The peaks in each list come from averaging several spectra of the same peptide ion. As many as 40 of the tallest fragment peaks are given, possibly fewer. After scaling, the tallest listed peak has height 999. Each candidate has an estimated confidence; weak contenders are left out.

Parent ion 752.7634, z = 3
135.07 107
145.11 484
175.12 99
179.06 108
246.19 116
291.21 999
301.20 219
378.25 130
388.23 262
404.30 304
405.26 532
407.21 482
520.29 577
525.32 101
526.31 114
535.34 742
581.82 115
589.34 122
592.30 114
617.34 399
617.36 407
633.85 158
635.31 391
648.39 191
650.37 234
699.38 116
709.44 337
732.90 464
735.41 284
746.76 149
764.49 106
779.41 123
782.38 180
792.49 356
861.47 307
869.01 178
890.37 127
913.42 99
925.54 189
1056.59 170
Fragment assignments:
mz,ion
291.21,y1
404.30,y2
535.34,y3
650.37,y4
779.41,y5
526.31,y6^2
633.85,y8^2
732.90,y10^2
869.01,y11^2
925.54,y12^2
617.36,y12^3
407.21,b2
520.29,b3
792.49,b4
861.47,b11^2
581.82,y7-NH3^2
388.23,b4-NH3^2
764.49,a4
746.76,precursor-H2O^3
589.34,internal-TSQK(itraq4)
617.34,internal-SQK(itraq4)E
145.11,tag ion
Putative peptide: (itraq4)-FDLK(itraq4)PTSQK(itraq4)EDMLK(itraq4) (99%)
Modifications: an iTRAQ 4-plex tag on the N-terminus, an iTRAQ 4-plex tag on K4, an iTRAQ 4-plex tag on K9 and an iTRAQ 4-plex tag on K14
Bonds covered: 10 of 13

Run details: The analysed material came from Plasmodium falciparum. Peptide fragmentation: HCD.